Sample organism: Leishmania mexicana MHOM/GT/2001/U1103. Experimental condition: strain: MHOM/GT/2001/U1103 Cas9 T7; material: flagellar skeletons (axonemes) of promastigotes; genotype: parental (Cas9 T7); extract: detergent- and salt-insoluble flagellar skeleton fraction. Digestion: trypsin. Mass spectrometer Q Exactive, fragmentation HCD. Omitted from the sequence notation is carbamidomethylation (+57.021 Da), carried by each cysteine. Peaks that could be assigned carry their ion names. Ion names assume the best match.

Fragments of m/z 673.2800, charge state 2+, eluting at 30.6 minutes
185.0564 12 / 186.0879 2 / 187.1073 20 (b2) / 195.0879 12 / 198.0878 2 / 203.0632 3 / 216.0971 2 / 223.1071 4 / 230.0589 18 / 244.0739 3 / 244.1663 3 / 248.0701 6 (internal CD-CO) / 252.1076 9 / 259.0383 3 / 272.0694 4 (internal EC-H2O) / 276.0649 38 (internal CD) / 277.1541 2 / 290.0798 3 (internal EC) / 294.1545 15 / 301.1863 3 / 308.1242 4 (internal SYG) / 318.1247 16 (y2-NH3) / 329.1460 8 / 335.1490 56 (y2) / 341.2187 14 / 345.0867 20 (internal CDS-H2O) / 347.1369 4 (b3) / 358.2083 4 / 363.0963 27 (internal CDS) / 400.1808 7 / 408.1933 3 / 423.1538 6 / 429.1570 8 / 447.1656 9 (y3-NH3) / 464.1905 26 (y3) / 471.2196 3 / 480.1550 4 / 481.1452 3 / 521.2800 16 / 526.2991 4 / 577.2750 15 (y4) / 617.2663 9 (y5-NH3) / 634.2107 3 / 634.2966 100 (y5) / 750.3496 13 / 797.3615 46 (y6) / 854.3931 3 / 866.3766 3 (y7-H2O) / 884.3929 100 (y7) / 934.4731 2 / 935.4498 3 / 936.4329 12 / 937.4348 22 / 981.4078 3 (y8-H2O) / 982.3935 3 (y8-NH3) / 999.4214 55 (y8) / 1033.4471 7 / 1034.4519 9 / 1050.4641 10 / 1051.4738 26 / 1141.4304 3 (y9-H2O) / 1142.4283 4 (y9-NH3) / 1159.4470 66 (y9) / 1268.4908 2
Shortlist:
#1 SVCDSYGIECR: 99%
Chemical formula: C53H84N16O21S2
Calculated monoisotopic mass: 1344.5438 Da
Share of listed intensity explained: 69%
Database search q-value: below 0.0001
Taxon: Leishmania mexicana
Order not shown by the fragments: S1-V2, C10-R11
Likely co-fragmented peptide: VGHNWNDQAFR (2+), giving 294.1545: b3; 521.2800: y4; 750.3496: y6; 936.4329: y7